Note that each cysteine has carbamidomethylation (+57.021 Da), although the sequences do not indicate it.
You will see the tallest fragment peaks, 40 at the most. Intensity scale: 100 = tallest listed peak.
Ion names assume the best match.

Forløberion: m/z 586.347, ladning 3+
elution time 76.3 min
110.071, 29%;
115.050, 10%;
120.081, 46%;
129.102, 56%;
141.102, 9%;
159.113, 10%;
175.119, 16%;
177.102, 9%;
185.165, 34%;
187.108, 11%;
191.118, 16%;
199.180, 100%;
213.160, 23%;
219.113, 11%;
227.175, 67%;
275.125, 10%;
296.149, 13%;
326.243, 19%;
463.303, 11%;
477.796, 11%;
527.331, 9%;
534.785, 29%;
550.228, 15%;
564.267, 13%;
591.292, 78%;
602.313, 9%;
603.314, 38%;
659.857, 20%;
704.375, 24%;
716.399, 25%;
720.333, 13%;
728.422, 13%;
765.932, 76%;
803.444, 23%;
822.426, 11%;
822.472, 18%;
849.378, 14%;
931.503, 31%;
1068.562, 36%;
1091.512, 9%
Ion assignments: 175.119 [y1 +R], 591.292 [y5], 296.149 [y5 2+], 704.375 [y6 +L], 803.444 [y7 +V], 931.503 [y8 +Q], 1068.562 [y9 +H], 534.785 [y9 2+], 603.314 [y10 2+ +H], 659.857 [y11 2+ +L], 716.399 [y12 2+ +I], 765.932 [y13 2+ +V], 822.472 [y14 2+ +L], 227.175 [b2 +IL], 326.243 [b3 +V], 477.796 [b8 2+], 527.331 [b9 2+ +V], 199.180 [a2], 185.165 [int LV-CO], 213.160 [int LV], 275.125 [int HH], 463.303 [int VILH], 110.071 [imm H]
Top candidate: ILVILHHQVLPSMTR
ID confidence: confident
Formula: C80H137N23O19S; Monoisotopic mass: 1756.0182 Da; Bond coverage: 11 of 14; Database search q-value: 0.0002; Taxon: Phaffia rhodozyma; Neutral mass: 1756.019 Da

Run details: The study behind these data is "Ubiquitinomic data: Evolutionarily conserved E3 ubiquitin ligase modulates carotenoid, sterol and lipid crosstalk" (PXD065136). The sample originates from Phaffia rhodozyma. Sample details: strain: CBS 6938; genotype: wild type; material: cells; time: 12 h culture; extract: K-ε-GG ubiquitin remnant peptide enrichment. Enzyme: trypsin. The fragmentation method was HCD, and the measurements were made on Q Exactive HF-X.